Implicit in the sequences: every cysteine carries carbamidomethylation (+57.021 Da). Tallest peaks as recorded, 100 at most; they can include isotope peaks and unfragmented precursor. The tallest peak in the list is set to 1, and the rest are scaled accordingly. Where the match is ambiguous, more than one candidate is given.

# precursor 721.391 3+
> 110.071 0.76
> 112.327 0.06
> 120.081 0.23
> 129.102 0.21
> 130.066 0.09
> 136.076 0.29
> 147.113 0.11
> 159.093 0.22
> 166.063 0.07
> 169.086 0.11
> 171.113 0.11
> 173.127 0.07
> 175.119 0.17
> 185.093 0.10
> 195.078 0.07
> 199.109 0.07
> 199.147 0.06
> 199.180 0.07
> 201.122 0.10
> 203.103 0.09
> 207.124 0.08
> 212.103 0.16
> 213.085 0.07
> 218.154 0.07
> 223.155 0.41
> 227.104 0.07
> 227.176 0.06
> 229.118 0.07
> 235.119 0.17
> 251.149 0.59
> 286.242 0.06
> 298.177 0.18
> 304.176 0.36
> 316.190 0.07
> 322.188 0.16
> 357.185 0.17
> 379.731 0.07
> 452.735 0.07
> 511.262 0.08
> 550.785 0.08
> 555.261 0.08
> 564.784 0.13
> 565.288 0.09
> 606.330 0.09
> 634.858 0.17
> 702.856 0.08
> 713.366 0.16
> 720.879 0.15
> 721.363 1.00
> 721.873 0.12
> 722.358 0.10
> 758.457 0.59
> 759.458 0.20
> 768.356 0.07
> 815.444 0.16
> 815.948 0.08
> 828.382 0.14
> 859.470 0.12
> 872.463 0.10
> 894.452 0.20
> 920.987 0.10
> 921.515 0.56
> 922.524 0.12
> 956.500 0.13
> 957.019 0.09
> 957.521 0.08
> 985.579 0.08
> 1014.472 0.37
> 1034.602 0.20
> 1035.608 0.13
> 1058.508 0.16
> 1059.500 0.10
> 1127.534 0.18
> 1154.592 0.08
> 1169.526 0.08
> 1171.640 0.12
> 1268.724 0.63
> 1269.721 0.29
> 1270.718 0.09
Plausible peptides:
#1 HLAPNPTYPHLYPPYLIR (prob. 0.99)
PTMs: none
Molecular formula: C105H152N26O24
Theoretical neutral mass: 2161.1473 Da
Cleavages seen: 10 of 17
Observed mass: 2161.151 Da
Fragment ions: 110.07 H immonium, 136.08 Y immonium, 171.11 int. PT-CO, 175.12 y1, 199.11 int. PT, 199.18 int. LI-CO, 201.12 b4-H2O(2+), 207.12 int. PH-CO, 212.10 int. PN, 223.16 a2, 227.18 int. LI, 235.12 int. PH, 251.15 b2, 304.18 b3-H2O, 322.19 b3, 357.19 b7-H2O(2+), 379.73 y6(2+), 511.26 int. YPHL, 564.78 b10(2+), 565.29 b10(2+) isotope, 634.86 y10(2+), 702.86 b12(2+), 713.37 b7-H2O, 758.46 y6, 759.46 y6 isotope, 815.44 y13(2+), 815.95 y13(2+) isotope, 872.46 y14(2+), 894.45 b8, 920.99 y15(2+), 921.52 y7, 922.52 y7 isotope, 956.50 y16(2+), 1034.60 y8, 1035.61 y8 isotope, 1171.64 y9, 1268.72 y10, 1269.72 y10 isotope, 1270.72 y10 2nd isotope

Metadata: Protease for the digest: trypsin. Tandem mass spectra were obtained by HCD.